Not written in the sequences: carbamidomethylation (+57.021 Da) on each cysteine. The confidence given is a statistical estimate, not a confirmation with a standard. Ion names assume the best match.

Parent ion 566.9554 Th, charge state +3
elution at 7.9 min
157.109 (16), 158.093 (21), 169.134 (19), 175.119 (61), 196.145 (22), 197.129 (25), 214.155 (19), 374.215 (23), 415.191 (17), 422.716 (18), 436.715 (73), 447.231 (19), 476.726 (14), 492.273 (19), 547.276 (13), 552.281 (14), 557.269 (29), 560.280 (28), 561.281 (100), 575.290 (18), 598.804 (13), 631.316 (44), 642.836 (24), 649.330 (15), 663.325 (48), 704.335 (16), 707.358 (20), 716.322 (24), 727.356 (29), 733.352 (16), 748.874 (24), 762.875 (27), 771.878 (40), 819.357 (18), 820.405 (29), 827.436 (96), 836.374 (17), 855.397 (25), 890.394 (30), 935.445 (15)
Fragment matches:
- y1, 175.119
- y3, 374.215
- y5, 560.280
- y6, 631.316
- y8, 827.436
- y9²⁺, 492.273
- y12²⁺, 642.836
- y13²⁺, 707.358
- y14²⁺, 771.878
- b3, 415.191
- b6, 716.322
- b7²⁺, 436.715
- b11²⁺, 598.804
- b12²⁺, 663.325
- b13²⁺, 727.356
- b14²⁺, 762.875
- y1-H2O, 157.109
- y1-NH3, 158.093
- b7-NH3, 855.397
- b8-NH3²⁺, 476.726
- p-NH3³⁺, 561.281
- int PV-CO, 169.134
- int PV, 197.129
Peptide matches:
1. REEATERPVAGEQAR (secure)
Mods: none
Monoisotopic mass: 1697.8445 Da
Mass error: -0.1 ppm
Bonds covered: 11 of 14
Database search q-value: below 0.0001

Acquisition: Sample species: Myxococcus xanthus DK 1622. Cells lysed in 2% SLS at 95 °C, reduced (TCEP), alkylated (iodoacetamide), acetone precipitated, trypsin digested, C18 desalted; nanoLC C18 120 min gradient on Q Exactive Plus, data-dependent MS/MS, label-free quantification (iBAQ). Sample conditions: strain: DK1622 derivative. The protein sample was treated with trypsin for digestion.